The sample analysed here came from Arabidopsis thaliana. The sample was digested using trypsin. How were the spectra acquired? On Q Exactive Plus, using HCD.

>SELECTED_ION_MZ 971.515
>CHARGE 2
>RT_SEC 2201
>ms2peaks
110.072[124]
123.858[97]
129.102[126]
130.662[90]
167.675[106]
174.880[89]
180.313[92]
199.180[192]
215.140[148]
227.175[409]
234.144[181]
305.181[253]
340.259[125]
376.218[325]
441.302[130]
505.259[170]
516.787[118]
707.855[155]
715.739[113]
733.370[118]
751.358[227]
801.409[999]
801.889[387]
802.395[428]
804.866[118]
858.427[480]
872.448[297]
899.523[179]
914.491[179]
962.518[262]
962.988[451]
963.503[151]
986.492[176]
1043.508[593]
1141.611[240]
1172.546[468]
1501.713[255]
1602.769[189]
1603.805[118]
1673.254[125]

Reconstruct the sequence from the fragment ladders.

For the precursor at m/z 971.515 in charge state 2+, the neutral mass is 1941.015 Da.

With water plus a proton (19.018) as the starting point, the y ladder from the C-terminus reads:
y2 234.144: +215.126 = possibly K + S
y3 305.181: +71.037 = A
y4 376.218: +71.037 = A
y5 505.259: +129.041 = E
y? 801.409: +296.150 = a gap (residues unknown)
y? 872.448: +71.039 = A
y? 986.492: +114.044 = N
y? 1043.508: +57.016 = G
y? 1172.546: +129.038 = E
y? 1501.713: +329.167 = a gap (residues unknown)
y? 1602.769: +101.056 = T
What is left from the last y ion to MH+: 339.25 = a gap (residues unknown)

In the b series, reading runs from the N-terminus and begins at a proton (1.007):
b2 227.175: +226.168 = perhaps L/I + L/I
b3 340.259: +113.084 = L/I
b4 441.302: +101.043 = T
b? 899.523: +458.221 = a gap (residues unknown)
b? 1141.611: +242.088 = possibly N + Q

Result: <226.168>LT<329.167>EGNA<296.150>EAA<215.126>, incomplete where a mass is shown. Mass does not tell L from I, so L stands for either.

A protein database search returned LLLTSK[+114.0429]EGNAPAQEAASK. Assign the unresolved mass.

226.168 Da is LL, whose residues add up to 226.168.
329.167 Da is SK[+114.0429], whose residues add up to 329.170.
296.150 Da is PAQ, whose residues add up to 296.148.
215.126 Da is SK, whose residues add up to 215.127.
Whole peptide: calculated 1941.017 Da, measured 1941.015.

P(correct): 99%
Interpreted peaks: [(801.409, "y(8)"), (1043.508, "y(11)"), (858.427, "y(16)(2+)"), (1172.546, "y(12)"), (962.988, "precursor-NH3(2+)"), (802.395, "y(15)(2+)+i"), (227.175, "b(2)"), (801.889, "y(15)(2+)"), (376.218, "y(4)"), (872.448, "y(9)"), (962.518, "precursor-H2O(2+)"), (1501.713, "y(14)"), (305.181, "y(3)"), (1141.611, "b(10)"), (751.358, "y(14)(2+)"), (199.180, "a(2)"), (1602.769, "y(15)"), (234.144, "y(2)"), (899.523, "b(7)"), (986.492, "y(10)"), (505.259, "y(5)"), (707.855, "y(13)(2+)"), (215.140, "internal LT"), (441.302, "b(4)"), (129.102, "y(1)-H2O"), (340.259, "b(3)")]